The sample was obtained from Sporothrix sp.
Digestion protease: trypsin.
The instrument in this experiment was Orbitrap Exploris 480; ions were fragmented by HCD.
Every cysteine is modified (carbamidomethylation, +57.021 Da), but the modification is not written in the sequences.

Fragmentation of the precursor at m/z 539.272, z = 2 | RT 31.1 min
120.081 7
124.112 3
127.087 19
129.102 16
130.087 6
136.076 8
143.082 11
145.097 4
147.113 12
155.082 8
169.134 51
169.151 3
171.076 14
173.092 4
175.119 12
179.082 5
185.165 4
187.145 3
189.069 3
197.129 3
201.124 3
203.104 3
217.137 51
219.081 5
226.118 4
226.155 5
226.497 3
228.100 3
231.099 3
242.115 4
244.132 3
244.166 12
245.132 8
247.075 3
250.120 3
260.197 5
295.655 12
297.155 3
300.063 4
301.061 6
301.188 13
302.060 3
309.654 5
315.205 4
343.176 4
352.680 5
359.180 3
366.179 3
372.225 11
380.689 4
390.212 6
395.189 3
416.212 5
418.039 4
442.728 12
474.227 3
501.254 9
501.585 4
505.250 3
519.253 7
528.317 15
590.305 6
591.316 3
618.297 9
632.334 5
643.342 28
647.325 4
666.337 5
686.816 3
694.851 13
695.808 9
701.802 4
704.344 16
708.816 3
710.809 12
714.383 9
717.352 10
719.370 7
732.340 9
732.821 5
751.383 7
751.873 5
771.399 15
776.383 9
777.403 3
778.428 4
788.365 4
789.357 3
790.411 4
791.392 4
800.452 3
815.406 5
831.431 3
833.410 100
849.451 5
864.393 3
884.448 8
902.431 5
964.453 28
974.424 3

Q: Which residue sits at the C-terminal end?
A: Arginine, symbol R.

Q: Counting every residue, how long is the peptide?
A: 10 residues long.

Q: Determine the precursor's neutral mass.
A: (m/z − 1.00728) × 2 = 1076.529 Da.

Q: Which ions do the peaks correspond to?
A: 175.119 y1 | 390.212 y3 | 519.253 y4 | 632.334 y5 | 719.370 y6 | 776.383 y7 | 833.410 y8 | 964.453 y9 | 245.132 b2 | 815.406 y8-H2O | 217.137 a2

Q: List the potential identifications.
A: IMGGSLEQSR
Conf.: firm, 99%
Also possible: none

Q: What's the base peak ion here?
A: m/z 833.410 is identified as y8, representing the last 8 residues (GGSLEQSR), charge 1+.

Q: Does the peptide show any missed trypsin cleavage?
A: Zero missed sites.

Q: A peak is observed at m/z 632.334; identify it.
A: Peak at m/z 632.334, assigned y5: the last 5 residues (LEQSR), charge 1+.

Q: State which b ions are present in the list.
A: b2.